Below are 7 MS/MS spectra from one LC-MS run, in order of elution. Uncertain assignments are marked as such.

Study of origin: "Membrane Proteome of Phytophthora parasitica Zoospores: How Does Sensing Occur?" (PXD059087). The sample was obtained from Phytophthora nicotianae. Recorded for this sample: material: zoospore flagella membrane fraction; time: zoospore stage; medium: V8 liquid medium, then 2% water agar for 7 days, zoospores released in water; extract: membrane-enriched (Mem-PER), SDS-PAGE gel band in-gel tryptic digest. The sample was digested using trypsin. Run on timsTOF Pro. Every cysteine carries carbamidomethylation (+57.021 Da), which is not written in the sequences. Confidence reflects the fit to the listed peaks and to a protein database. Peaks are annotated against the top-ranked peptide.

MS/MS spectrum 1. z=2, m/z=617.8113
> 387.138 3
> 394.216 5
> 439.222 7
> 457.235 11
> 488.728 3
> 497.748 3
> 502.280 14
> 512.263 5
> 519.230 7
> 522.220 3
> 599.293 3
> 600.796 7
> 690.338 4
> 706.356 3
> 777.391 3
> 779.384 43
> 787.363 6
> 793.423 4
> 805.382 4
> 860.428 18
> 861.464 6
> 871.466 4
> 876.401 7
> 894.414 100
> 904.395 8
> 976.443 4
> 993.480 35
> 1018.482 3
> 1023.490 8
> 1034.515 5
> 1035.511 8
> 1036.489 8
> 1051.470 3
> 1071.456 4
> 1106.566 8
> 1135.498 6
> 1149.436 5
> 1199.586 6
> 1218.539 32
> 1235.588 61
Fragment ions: no assignments
What it could be: unassigned

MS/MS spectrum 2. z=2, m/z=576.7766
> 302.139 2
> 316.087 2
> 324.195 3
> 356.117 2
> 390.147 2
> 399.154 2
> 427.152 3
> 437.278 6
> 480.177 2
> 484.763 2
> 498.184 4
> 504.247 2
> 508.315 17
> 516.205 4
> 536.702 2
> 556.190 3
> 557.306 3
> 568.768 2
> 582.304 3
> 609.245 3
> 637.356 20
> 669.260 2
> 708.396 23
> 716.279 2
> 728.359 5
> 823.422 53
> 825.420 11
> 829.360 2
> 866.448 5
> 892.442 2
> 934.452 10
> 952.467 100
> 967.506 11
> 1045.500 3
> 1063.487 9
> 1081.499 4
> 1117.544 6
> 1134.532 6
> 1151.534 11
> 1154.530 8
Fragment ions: no assignments
What it could be: not identified

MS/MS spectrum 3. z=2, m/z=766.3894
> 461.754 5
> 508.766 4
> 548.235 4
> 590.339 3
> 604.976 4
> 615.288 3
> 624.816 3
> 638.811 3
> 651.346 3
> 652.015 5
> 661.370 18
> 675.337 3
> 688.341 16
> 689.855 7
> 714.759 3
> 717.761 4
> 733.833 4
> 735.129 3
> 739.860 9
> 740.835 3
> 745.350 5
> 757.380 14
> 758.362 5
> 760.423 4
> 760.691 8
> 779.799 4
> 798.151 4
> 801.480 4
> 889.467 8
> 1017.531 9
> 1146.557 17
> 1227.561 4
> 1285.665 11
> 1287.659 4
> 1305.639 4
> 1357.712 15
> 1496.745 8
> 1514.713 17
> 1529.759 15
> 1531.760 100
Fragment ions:
688.341: y13++
757.380: parent-H2O++
760.423: y7
889.467: y8
1017.531: y9
1531.760: parent
What it could be:
1) GVAGTEQEVQESVAK - fairly confident

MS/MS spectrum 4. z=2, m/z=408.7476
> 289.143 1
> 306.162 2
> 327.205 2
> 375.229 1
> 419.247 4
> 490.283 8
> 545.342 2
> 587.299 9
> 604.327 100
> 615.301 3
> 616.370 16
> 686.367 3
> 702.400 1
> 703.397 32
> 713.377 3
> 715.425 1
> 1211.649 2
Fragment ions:
306.162: y2
327.205: b3
419.247: y3
490.283: y4
587.299: y5-NH3
604.327: y5
686.367: y6-NH3
703.397: y6
What it could be:
1) LVNALMR - fairly confident

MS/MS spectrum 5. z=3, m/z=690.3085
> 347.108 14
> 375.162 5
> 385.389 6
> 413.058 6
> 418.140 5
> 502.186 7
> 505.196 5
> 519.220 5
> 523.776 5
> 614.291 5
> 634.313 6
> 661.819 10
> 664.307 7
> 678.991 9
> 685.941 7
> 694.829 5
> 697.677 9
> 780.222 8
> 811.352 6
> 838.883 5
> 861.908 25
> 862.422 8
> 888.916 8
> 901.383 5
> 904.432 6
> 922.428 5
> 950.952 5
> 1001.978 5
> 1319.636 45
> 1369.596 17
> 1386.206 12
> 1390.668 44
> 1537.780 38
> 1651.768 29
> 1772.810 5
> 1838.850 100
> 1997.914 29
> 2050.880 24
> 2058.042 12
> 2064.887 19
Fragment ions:
347.108: b3
418.140: b4
861.908: y15++
1319.636: y11
1390.668: y12
1651.768: y14
What it could be:
1) ACDANFAPACHNLAVM[+15.9949]YK - tentative

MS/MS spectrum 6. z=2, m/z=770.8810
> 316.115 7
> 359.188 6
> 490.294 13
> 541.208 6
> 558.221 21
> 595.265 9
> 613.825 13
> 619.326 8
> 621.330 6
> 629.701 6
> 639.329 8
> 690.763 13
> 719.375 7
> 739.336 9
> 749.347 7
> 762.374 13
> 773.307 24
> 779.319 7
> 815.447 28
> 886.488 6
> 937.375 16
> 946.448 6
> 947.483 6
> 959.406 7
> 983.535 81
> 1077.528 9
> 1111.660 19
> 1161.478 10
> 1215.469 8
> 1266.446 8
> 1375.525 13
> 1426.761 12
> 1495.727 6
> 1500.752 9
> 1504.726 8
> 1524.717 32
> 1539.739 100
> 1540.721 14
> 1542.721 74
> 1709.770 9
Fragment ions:
316.115: b3
558.221: b5
762.374: parent-NH3++
815.447: y7
886.488: y8
937.375: b9-NH3
983.535: y9
What it could be:
1) DEANQPAPMLEAVR - fairly confident

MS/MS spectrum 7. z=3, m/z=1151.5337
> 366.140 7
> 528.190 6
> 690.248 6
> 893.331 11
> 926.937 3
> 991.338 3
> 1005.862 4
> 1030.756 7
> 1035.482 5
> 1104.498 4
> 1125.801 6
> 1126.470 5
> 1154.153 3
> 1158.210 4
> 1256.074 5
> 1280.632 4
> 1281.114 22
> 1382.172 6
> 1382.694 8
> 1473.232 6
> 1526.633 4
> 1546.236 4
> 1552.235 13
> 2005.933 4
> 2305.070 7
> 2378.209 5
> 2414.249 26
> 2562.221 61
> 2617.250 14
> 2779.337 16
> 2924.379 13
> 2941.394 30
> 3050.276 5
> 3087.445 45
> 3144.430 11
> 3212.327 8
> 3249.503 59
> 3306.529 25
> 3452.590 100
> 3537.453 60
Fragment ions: no assignments
What it could be: not identified